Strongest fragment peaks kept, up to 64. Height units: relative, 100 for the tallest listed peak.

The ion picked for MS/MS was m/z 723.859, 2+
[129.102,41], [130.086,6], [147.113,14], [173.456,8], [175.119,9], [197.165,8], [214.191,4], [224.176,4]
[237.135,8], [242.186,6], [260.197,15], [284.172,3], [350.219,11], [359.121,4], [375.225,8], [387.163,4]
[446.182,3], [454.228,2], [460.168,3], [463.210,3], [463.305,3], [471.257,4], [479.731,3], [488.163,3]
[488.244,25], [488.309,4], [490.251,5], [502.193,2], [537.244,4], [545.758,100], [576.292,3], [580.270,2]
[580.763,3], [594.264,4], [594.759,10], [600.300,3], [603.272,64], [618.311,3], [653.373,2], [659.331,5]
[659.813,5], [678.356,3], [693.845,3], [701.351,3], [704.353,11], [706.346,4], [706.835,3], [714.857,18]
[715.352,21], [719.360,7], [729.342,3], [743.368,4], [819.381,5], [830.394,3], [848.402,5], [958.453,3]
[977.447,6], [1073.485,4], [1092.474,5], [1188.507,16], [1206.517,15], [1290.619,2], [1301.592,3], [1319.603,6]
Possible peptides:
1. KLN(deam)DRDQLC(cam)QR 90%
PTMs: deamidation on N3 and carbamidomethylation on C9
Matched intensity: 59%
Bond coverage: 9 of 10
Protein: Phosphoribosylaminoimidazole-succinocarboxamide synthase (purC, Q8REV1)
Location: 73-83
Protein's organism: Fusobacterium nucleatum
Measured neutral mass: 1445.703 Da
Stretches of unproven order: C9-Q10
Labelled peaks: 175.119 -> y1 +R, 463.210 -> y3 +C(cam)Q, 576.292 -> y4 +L, 704.353 -> y5 +Q, 819.381 -> y6 +D, 488.244 -> y7(2+) +R, 545.758 -> y8(2+) +D, 603.272 -> y9(2+) +N(deam), 659.813 -> y10(2+) +L, 242.186 -> b2 +KL, 743.368 -> b6, 446.182 -> y3-NH3, 958.453 -> y7-NH3, 479.731 -> y7-NH3(2+), 1073.485 -> y8-NH3, 537.244 -> y8-NH3(2+), 1188.507 -> y9-NH3, 594.264 -> y9-H2O(2+), 594.759 -> y9-NH3(2+), 1301.592 -> y10-NH3, 224.176 -> b2-H2O, 454.228 -> b4-H2O, 214.191 -> a2, 714.857 -> precursor-H2O(2+), 715.352 -> precursor-NH3(2+), 387.163 -> N(deam)DR internal, 502.193 -> N(deam)DRD internal

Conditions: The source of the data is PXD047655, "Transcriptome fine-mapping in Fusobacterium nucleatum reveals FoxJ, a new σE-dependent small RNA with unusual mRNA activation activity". Biological source: Fusobacterium nucleatum subsp. nucleatum ATCC 23726. Conditions of this sample: strain: ATCC 23726; material: cells; genome: NZ_CP028109.1. Proteins were digested with trypsin. Acquired on Orbitrap Fusion with HCD.